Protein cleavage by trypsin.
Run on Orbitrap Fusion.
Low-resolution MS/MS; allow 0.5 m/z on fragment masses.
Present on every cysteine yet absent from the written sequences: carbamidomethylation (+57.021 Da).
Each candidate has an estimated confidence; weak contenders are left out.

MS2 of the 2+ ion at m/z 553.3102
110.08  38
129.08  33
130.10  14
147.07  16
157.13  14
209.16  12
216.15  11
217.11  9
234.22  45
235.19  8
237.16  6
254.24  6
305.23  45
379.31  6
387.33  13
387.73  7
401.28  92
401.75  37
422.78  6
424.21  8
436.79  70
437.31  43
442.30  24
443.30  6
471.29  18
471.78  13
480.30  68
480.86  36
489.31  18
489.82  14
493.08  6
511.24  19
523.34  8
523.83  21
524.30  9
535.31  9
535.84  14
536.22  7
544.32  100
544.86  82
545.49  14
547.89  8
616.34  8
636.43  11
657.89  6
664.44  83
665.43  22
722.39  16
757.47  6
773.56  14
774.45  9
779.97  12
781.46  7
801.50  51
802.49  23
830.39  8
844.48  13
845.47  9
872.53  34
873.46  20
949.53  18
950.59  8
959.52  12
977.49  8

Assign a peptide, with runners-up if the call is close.
RPAPEIHASK (99%)

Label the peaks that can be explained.
m/z 147.07: y1+
m/z 234.22: y2+
m/z 305.23: y3+
m/z 442.30: y4+
m/z 781.46: y7+
m/z 949.53: y9+
m/z 254.24: b2+
m/z 664.44: b6+
m/z 801.50: b7+
m/z 401.28: b7++
m/z 872.53: b8+
m/z 436.79: b8++
m/z 959.52: b9+
m/z 480.30: b9++
m/z 216.15: y2-H2O+
m/z 424.21: y4-H2O+
m/z 237.16: b2-NH3+
m/z 523.34: a5+
m/z 636.43: a6+
m/z 844.48: a8+
m/z 129.08: a1+ or y1-H2O+
m/z 544.32: parent-H2O++
m/z 110.08: immonium H
m/z 443.30: y4+ 13C
m/z 665.43: b6+ 13C
m/z 802.49: b7+ 13C
m/z 873.46: b8+ 13C
m/z 950.59: y9+ 13C

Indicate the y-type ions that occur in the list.
y1, y2, y3, y4, y7 and y9.

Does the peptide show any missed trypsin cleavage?
Missed cleavages: none.

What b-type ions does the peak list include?
b2, b6, b7, b8 and b9.